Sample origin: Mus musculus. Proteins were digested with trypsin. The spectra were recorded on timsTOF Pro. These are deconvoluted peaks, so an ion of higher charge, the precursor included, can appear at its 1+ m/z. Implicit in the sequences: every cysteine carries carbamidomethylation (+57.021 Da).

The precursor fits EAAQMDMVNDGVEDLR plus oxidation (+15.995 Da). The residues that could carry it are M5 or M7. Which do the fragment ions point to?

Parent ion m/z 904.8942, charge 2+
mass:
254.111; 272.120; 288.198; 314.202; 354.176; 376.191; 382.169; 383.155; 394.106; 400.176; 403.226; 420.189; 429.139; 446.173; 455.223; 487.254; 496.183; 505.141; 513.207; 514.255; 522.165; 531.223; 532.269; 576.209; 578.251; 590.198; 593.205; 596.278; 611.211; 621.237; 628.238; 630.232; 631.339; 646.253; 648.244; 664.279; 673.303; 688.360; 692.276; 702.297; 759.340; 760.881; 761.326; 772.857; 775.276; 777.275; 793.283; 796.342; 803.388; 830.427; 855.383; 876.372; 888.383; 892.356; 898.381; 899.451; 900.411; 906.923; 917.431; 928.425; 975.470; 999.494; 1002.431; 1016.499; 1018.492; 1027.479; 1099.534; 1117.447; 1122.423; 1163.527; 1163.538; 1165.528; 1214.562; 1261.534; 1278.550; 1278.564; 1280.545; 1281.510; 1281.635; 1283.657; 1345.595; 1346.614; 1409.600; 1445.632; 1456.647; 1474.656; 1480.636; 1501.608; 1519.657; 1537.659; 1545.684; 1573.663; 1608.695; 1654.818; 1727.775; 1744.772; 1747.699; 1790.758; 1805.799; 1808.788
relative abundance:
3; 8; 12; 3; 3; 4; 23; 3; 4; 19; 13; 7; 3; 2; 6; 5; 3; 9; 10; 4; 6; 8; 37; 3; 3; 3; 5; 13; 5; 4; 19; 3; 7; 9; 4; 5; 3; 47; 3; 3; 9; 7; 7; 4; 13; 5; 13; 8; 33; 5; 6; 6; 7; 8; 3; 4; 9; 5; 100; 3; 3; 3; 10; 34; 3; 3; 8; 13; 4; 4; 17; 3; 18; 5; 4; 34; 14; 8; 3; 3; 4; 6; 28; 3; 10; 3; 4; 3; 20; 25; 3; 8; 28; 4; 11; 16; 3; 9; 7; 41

On the basis of b6 at 646.253, y10 at 1163.538 and y11 at 1278.564, the site that fits is M7, not M5. The modification is placed on M7, which gives EAAQMDM[Oxidation]VNDGVEDLR.

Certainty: very strong
Identified fragments:
m/z 917.431: y8
m/z 688.360: y6
m/z 532.269: y4
m/z 1016.499: y9
m/z 1278.564: y11
m/z 803.388: y7
m/z 1608.695: y14
m/z 1409.600: y12
m/z 1537.659: y13
m/z 382.169: b4-H2O
m/z 1519.657: y13-H2O
m/z 628.238: b6-H2O
m/z 1214.562: y11-CH4SO
m/z 1163.538: y10
m/z 775.276: b7-H2O
m/z 793.283: b7
m/z 403.226: y3
m/z 513.207: b5-H2O
m/z 646.253: b6
m/z 900.411: y8-NH3
m/z 531.223: b5
m/z 796.342: y14-NH3++
m/z 1099.534: y10-CH4SO
m/z 892.356: b8
m/z 272.120: b3
m/z 631.339: y5
m/z 522.165: internal-QMDM[Oxidation]
m/z 1261.534: y11-NH3
m/z 394.106: internal-MDM[Oxidation]
m/z 514.255: y4-H2O
m/z 1345.595: y12-CH4SO
m/z 254.111: b3-H2O
m/z 383.155: b4-NH3
m/z 446.173: internal-AQMD